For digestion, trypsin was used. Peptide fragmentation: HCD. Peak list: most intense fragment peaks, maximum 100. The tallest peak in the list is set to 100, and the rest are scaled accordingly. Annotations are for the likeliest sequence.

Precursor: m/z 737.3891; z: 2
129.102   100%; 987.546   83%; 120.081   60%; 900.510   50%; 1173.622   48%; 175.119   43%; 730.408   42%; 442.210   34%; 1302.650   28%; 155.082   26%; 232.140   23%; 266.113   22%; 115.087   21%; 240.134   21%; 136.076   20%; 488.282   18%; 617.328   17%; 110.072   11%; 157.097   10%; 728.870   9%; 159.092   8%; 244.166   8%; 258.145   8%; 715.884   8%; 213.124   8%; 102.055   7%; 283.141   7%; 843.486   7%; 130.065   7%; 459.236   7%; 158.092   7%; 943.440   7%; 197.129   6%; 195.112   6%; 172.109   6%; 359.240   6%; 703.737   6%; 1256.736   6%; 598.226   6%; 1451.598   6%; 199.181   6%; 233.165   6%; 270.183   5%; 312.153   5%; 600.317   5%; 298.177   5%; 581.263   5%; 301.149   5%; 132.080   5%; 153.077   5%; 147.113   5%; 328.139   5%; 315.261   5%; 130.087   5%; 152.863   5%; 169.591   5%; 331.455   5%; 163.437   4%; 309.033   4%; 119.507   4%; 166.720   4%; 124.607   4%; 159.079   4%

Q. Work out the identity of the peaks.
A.
* 175.12 = y1
* 359.24 = y3
* 488.28 = y4
* 617.33 = y5
* 730.41 = y6
* 843.49 = y7
* 900.51 = y8
* 987.55 = y9
* 1173.62 = y10
* 1302.65 = y11
* 172.11 = b1
* 301.15 = b2
* 158.09 = y1-NH3
* 283.14 = b2-H2O
* 459.24 = a3
* 728.87 = precursor-NH3++
* 240.13 = internal SGL-H2O
* 258.15 = internal SGL
* 102.06 = imm E
* 159.09 = imm W

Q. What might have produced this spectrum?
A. {"(carb)-KEWSGLLEELAR": "almost certain, 99%"}

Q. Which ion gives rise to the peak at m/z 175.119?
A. Ion: y1. m/z: 175.119. Corresponds to the last residue (R), charge 1+.